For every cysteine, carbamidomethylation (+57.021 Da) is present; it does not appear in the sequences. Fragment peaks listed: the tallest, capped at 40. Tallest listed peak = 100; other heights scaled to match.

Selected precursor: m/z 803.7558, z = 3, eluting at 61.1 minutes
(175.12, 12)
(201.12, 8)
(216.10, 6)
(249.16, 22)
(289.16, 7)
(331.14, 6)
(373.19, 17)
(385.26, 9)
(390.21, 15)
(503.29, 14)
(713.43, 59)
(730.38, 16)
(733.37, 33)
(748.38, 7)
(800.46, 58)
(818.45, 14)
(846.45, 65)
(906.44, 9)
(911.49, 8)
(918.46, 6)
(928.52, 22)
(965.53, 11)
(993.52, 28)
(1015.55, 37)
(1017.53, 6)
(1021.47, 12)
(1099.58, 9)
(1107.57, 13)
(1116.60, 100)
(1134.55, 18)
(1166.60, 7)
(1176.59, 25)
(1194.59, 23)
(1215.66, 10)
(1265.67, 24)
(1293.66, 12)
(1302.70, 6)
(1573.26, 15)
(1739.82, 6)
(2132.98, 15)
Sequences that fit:
* RTLGSSMLFNSVTSQSPLLTNR (confidence 99%)
Modifications: none | Molecular formula: C102H173N31O34S | Theoretical neutral mass: 2408.2482 Da | Mass error: -1.1 ppm | Matched intensity: 79% | Bond coverage: 14 of 21 | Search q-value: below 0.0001
Peak assignments:
* 175.12 = y1
* 201.12 = int(VT)
* 216.10 = int(SQ)
* 289.16 = y2
* 390.21 = y3
* 503.29 = y4
* 713.43 = y6
* 733.37 = b7
* 800.46 = y7
* 818.45 = a8
* 846.45 = b8
* 911.49 = y8-NH3
* 928.52 = y8
* 965.53 = a9
* 993.52 = b9
* 1015.55 = y9
* 1099.58 = y10-NH3
* 1107.57 = b10
* 1116.60 = y10
* 1166.60 = a11
* 1176.59 = b11-H2O
* 1194.59 = b11
* 1215.66 = y11
* 1265.67 = a12
* 1293.66 = b12
* 1302.70 = y12
Probable co-eluting peptide: LFQETGNCNLVIDSAQSMNIR (3+), giving y6 748.38, y8 906.44, y9 1021.47, y10 1134.55

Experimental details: Source species: Schistosoma mansoni. Recorded for this sample: material: esophageal fragment; time: adult, 45 days after mouse infection. Proteins were cut into peptides with trypsin.